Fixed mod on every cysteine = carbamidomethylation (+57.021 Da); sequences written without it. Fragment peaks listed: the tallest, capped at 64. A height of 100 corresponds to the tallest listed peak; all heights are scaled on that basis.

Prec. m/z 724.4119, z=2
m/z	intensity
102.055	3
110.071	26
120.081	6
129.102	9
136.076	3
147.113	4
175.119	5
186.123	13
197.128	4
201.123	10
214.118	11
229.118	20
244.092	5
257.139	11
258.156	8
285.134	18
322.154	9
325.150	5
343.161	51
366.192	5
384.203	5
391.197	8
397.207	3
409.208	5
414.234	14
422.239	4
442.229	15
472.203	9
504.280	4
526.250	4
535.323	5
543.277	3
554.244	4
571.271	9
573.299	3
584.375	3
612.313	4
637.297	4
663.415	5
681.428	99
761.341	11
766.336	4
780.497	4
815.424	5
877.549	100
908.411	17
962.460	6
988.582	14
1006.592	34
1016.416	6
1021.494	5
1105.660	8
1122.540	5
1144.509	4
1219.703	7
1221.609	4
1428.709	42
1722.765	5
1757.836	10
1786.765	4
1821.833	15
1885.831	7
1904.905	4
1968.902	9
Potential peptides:
#1 VENVEPVPPNILK - confident, 99%
PTMs: none | Formula: C66H110N16O20 | Share of listed intensity explained: 61% | Observed mass: 1446.809 Da | Order not fixed by the main ion series: V1-E2, P9-L12
Fragment assignments: [(147.113, "y1+"), (584.375, "y5+"), (681.428, "y6+"), (780.497, "y7+"), (877.549, "y8+"), (1006.592, "y9+"), (1105.660, "y10+"), (1219.703, "y11+"), (229.118, "b2+"), (343.161, "b3+"), (442.229, "b4+"), (571.271, "b5+"), (129.102, "y1-H2O+"), (988.582, "y9-H2O+"), (325.150, "b3-H2O+"), (554.244, "b5-NH3+"), (201.123, "a2+"), (414.234, "a4+"), (543.277, "a5+"), (186.123, "int NV-CO"), (197.128, "int PV"), (214.118, "int NV"), (244.092, "int EN"), (422.239, "int PPNI"), (472.203, "int ENVE"), (535.323, "int PPNIL"), (102.055, "Imm-E")]

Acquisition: Organism(s): Nicotiana benthamiana. Conditions of this sample: material: leaf nuclear fractions and isolated Cajal bodies; extract: fluorescence-activated sorted nuclei and particles, crosslink reversed; method: label-free, Orbitrap Exploris 480, top20 HCD; pooled peak list. Peptides were generated by digestion with trypsin. The peak lists were processed by MaxQuant, which moves fragments of known charge to their 1+ m/z.